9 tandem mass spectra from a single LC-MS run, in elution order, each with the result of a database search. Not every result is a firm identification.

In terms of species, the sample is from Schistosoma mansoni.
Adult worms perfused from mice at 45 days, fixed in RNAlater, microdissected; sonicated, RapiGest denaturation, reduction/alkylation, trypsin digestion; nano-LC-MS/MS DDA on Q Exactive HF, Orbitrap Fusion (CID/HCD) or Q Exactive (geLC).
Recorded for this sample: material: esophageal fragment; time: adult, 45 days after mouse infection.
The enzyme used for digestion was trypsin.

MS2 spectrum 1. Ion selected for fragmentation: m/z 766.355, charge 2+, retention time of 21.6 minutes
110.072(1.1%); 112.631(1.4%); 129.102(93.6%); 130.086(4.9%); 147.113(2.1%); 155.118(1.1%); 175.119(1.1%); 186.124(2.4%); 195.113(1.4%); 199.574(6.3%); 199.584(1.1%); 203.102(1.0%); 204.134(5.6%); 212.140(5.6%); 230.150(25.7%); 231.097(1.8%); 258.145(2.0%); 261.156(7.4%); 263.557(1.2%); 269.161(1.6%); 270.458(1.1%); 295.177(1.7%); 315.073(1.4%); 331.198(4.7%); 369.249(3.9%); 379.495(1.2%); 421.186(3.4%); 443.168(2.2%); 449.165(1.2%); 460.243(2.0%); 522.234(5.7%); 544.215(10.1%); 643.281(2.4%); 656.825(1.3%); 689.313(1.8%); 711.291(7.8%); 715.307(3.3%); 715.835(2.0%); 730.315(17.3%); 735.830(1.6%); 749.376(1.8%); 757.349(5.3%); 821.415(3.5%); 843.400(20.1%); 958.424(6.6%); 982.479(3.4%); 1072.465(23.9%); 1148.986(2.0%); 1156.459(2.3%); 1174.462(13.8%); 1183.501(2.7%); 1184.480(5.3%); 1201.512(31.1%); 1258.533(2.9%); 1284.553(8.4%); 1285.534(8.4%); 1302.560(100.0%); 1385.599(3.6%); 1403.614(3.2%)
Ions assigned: none
Proposed peptides: none found
Neutral mass: 1530.695 Da

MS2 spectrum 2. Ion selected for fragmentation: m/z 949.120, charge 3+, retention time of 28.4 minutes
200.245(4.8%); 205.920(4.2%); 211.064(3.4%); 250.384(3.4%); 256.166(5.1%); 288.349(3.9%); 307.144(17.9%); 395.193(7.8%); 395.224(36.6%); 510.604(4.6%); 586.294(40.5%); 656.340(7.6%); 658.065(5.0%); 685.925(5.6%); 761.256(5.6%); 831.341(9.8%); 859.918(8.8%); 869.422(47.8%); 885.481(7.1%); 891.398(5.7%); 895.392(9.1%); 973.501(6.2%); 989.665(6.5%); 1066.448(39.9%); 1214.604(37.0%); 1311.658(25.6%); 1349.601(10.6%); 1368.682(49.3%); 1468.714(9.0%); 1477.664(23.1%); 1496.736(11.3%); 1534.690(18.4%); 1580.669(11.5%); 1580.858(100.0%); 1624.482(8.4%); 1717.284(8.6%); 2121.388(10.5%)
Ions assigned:
* 973.501 = y10
* 1214.604 = y13 +P(ox)GA
* 1311.658 = y14 +P
* 1368.682 = y15 +G
* 1496.736 = y16 +Q
* 895.392 = b9
* 1066.448 = b11 +GN
* 1349.601 = b14 +P(ox)GI
* 1477.664 = b15 +Q
* 1534.690 = b16 +G
Proposed peptides:
1. GEEGPRGPDGNP(ox)GIQGPP(ox)GASGVKGP(ox)P(ox)GSR 0.30
2. GEEGPRGPDGNP(ox)GIQGP(ox)P(ox)GASGVKGPP(ox)GSR 0.10
Neutral mass: 2844.338 Da

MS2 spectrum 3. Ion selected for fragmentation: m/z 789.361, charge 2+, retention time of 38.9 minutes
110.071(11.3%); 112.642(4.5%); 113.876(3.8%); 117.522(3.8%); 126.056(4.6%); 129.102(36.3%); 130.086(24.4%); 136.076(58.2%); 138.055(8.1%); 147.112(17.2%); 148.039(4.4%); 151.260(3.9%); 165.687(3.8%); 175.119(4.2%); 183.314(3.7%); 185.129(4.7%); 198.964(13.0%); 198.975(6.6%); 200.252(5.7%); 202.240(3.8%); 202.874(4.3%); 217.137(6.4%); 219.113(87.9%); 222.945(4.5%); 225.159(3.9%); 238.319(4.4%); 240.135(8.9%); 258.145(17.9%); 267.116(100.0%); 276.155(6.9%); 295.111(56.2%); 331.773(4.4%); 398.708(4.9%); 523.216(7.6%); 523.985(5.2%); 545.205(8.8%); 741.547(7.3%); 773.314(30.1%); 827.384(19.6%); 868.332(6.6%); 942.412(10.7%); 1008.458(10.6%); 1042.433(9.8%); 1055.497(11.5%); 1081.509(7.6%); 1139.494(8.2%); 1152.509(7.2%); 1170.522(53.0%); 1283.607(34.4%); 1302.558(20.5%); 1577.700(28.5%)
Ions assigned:
* 147.112 = y1 +K
* 276.155 = y2 +E
* 827.384 = y7
* 942.412 = y8 +D
* 1055.497 = y9 +L
* 1170.522 = y10 +D
* 1283.607 = y11 +I
* 295.111 = b2 +YM
* 523.216 = b4 +ID
* 1302.558 = b11
* 129.102 = y1-H2O
* 130.086 = y1-NH3
* 258.145 = y2-H2O
* 1152.509 = y10-H2O
* 267.116 = a2
* 1577.700 = precursor
* 136.076 = Y immonium
Proposed peptides:
1. YMIDLDGTENKEK + a sodium ion in place of a proton (+21.982 Da) (site open) 0.90
Neutral mass: 1576.707 Da

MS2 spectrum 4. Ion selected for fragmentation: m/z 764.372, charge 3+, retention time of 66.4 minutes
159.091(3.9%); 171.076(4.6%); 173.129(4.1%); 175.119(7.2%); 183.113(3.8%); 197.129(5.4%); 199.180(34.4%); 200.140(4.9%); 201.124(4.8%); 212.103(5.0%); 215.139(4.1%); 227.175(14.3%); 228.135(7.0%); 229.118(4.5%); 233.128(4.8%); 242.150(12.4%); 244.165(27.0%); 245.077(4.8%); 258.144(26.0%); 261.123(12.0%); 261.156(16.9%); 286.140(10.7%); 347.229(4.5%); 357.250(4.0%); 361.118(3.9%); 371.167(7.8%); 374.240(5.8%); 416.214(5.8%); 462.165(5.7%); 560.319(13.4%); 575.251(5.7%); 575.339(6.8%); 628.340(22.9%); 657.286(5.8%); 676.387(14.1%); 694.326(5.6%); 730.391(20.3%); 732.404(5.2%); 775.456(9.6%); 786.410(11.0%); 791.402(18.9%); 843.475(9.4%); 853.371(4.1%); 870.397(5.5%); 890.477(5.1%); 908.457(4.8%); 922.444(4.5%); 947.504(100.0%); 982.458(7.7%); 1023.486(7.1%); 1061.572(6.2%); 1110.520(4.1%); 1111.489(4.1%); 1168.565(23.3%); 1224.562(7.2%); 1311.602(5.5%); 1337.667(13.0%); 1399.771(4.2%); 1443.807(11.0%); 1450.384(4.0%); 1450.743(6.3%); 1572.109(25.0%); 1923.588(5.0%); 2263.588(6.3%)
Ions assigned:
* 347.229 = y3 +SIK
* 575.339 = y5 +LD
* 676.387 = y6 +T
* 775.456 = y7 +V
* 890.477 = y8 +D
* 947.504 = y9 +G
* 361.118 = b3 +MND
* 462.165 = b4 +T
* 575.251 = b5 +I
* 286.140 = int IGD
Proposed peptides:
1. MNDTILEN(deam)GQNIGDVTLDSIK 0.70
2. MNDTILENGQN(deam)IGDVTLDSIK 0.10
Neutral mass: 2290.094 Da

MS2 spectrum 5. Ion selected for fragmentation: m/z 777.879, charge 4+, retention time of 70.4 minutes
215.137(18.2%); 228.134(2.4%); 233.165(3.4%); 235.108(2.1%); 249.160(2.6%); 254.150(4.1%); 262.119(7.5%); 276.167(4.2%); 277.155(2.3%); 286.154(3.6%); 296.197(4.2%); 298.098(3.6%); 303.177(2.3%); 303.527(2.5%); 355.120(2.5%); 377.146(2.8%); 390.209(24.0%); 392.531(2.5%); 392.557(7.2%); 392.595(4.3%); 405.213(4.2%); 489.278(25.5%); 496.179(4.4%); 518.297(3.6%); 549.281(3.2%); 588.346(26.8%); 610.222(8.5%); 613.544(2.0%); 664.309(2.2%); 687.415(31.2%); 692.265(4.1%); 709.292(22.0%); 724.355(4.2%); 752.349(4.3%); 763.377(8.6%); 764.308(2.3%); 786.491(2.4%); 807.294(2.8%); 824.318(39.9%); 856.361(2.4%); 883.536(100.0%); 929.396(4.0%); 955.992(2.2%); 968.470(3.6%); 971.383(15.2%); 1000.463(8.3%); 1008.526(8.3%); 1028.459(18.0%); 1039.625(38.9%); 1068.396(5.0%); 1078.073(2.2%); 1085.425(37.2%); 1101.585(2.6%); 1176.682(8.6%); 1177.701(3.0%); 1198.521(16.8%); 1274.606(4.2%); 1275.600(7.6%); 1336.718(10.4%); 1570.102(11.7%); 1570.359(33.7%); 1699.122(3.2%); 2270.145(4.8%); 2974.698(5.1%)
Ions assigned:
* 303.177 = y3 +AGR
* 390.209 = y4 +S
* 489.278 = y5 +V
* 588.346 = y6 +V
* 687.415 = y7 +V
* 786.491 = y8 +V
* 883.536 = y9 +P
* 1039.625 = y11 +GV
* 1176.682 = y12 +H
* 1336.718 = y13 +C(cam)
* 955.992 = y18²⁺
* 496.179 = b4
* 610.222 = b5 +N
* 709.292 = b6 +V
* 824.318 = b7 +D
* 971.383 = b8 +F
* 1085.425 = b9 +N
* 1198.521 = b10 +I
* 286.154 = y3-NH3
* 692.265 = b6-NH3
* 807.294 = b7-NH3
* 1068.396 = b9-NH3
* 228.134 = int NI
* 254.150 = int GVP
* 262.119 = int FN
* 296.197 = int VPV
* 298.098 = int C(cam)H
* 355.120 = int C(cam)HG
* 377.146 = int DFN
Proposed peptides:
1. NN(deam)HENVDFNIFEGLQC(cam)HGVPVVVVSAGR 0.60
2. N(deam)NHENVDFNIFEGLQC(cam)HGVPVVVVSAGR 0.35
Neutral mass: 3107.487 Da

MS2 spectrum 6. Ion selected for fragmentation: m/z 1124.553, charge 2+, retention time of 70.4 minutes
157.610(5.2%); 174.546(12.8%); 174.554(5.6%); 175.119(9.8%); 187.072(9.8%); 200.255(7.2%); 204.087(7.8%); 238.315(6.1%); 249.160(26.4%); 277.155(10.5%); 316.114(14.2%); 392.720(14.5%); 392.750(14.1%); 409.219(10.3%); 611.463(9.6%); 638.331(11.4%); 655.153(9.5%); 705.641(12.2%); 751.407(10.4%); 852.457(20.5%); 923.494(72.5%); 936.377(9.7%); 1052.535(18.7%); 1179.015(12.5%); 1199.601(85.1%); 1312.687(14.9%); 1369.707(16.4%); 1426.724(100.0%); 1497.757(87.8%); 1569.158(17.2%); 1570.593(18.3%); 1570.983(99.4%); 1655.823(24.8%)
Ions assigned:
* 175.119 = y1 +R
* 409.219 = y3 +AY
* 638.331 = y5 +QT
* 751.407 = y6 +L
* 852.457 = y7 +T
* 923.494 = y8 +A
* 1052.535 = y9 +E
* 1199.601 = y10 +F
* 1312.687 = y11 +L
* 1369.707 = y12 +G
* 1426.724 = y13 +G
* 1497.757 = y14 +A
* 1655.823 = y16 +GT
* 277.155 = b2 +YL
* 249.160 = a2
* 187.072 = int GE
* 316.114 = int GEE
Proposed peptides:
1. YLGEEGTAGGLFEATLQTAYR selected as M+1 0.99
Theoretical neutral mass: 2246.0855 Da
Intensity explained: 67%
Neutral mass: 2247.091 Da (M+1 peak)
Order not shown by the fragments: Y1-L2, G3-E5, G6-T7, Q17-T18, A19-Y20

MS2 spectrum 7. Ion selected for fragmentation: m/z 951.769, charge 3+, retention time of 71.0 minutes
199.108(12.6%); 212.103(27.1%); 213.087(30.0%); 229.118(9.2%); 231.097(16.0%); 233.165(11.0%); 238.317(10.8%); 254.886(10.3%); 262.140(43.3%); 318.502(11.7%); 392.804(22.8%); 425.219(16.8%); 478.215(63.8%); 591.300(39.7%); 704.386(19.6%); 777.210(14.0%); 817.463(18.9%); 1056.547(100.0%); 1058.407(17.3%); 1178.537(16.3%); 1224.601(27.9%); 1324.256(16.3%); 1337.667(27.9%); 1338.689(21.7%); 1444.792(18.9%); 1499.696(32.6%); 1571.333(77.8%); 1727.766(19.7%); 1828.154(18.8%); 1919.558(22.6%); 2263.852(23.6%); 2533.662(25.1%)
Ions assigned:
* 262.140 = y2 +DK
* 478.215 = y4 +SE
* 591.300 = y5 +L
* 704.386 = y6 +L
* 817.463 = y7 +I
* 1224.601 = y10 +EYD
* 231.097 = b2 +ET
* 213.087 = b2-H2O
Proposed peptides:
1. ETPN(deam)NSNNSFHSWLEYDILLSEDK 0.20
2. ETPNN(deam)SNNSFHSWLEYDILLSEDK 0.20
3. ETPNNSNN(deam)SFHSWLEYDILLSEDK 0.20
4. ETPNNSN(deam)NSFHSWLEYDILLSEDK 0.20
Neutral mass: 2852.285 Da

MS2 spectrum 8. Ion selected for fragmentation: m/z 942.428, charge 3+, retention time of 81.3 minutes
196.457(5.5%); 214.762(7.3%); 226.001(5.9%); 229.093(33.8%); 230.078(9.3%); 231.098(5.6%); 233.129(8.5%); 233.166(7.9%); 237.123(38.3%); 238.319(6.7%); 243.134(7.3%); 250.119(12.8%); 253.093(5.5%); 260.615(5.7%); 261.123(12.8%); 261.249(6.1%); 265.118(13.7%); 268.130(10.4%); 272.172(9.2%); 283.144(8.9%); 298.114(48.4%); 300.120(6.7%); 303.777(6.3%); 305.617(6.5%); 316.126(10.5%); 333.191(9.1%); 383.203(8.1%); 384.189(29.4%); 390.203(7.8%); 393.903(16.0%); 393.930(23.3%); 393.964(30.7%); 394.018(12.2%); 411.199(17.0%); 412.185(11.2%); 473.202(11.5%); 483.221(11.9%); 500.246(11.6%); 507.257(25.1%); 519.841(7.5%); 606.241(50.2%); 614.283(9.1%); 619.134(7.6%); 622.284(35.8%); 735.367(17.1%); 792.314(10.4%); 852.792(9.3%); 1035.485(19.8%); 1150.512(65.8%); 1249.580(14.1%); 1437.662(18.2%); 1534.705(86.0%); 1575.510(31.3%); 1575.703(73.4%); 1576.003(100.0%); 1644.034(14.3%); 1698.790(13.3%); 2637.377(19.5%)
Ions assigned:
* 333.191 = y2 +WK
* 507.257 = y4 +SS
* 622.284 = y5 +D
* 735.367 = y6 +I
* 1035.485 = y8 +NW
* 1150.512 = y9 +D
* 1249.580 = y10 +V
* 1437.662 = y12 +ST
* 1534.705 = y13 +P
* 229.093 = b2 +(cam)-GN
* 316.126 = b3 +S
* 500.246 = b5 +IA
* 298.114 = b3-H2O
* 411.199 = b4-H2O
* 412.185 = b4-NH3
* 483.221 = b5-NH3
* 606.241 = int PYTED
* 792.314 = int PYTEDW
Proposed peptides:
1. (cam)-GNSIAPYTEDWPSTVDNWIDSSWK 0.65
Neutral mass: 2824.262 Da

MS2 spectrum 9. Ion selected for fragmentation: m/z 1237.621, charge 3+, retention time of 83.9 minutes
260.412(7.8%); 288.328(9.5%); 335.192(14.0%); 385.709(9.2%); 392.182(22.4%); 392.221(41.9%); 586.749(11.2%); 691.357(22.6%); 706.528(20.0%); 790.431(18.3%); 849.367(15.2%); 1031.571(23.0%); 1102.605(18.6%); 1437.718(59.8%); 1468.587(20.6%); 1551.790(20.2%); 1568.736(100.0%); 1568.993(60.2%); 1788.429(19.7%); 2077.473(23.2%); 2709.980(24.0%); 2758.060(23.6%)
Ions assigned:
* 335.192 = y3 +TSK
* 691.357 = y6 +ENI
* 790.431 = y7 +V
* 1031.571 = y9 +IQ
* 1102.605 = y10 +A
* 1437.718 = y13 +GDY
Proposed peptides:
1. FIDQGTIQSIHFTN(deam)LIDTDIGDYAIQVENITSK 0.30
2. FIDQGTIQSIHFTNLIDTDIGDYAIQVENITSK selected as M+1 0.15
3. FIDQGTIQ(deam)SIHFTNLIDTDIGDYAIQVENITSK 0.05
4. FIDQ(deam)GTIQSIHFTNLIDTDIGDYAIQVENITSK 0.05
Neutral mass: 3709.841 Da